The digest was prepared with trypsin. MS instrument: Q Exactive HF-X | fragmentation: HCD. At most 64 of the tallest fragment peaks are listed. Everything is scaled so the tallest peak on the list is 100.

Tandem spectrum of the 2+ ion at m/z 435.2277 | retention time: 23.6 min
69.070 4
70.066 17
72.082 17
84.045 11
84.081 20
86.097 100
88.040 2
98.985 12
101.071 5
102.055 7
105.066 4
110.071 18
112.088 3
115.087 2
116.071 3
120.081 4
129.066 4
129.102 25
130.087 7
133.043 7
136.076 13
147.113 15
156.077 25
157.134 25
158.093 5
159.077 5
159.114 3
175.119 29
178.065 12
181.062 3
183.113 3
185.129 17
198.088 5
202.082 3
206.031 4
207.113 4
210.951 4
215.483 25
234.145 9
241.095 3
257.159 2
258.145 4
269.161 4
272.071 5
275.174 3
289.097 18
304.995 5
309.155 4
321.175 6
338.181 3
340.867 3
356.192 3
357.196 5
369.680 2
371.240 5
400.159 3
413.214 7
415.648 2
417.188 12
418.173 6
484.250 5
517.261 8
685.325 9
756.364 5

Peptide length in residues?
9 residues in total.

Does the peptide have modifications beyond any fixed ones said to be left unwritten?
No, none to report.

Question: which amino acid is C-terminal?
It is histidine (H).

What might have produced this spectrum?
{"IASNAGSIH": "very high, 99%"}

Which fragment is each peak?
imm(L/I) at 86.097, imm(H) at 110.071, y1 at 156.077, a2 at 157.134, b2 at 185.129, y4++ at 207.113, int. GSI at 258.145, y2 at 269.161, y3-H2O at 338.181, y3 at 356.192, y8-H2O++ at 369.680, y4 at 413.214, y5 at 484.250, y7 at 685.325, y8 at 756.364

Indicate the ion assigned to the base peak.
m/z 86.097 is assigned as imm(L/I), that is, the immonium ion of leucine or isoleucine.

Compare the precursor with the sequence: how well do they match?
Error +0.7 ppm vs. calculated m/z 435.2274.

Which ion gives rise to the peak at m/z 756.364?
The ion at m/z 756.364 is y8, corresponding to the last 8 residues (ASNAGSIH), charge 1+.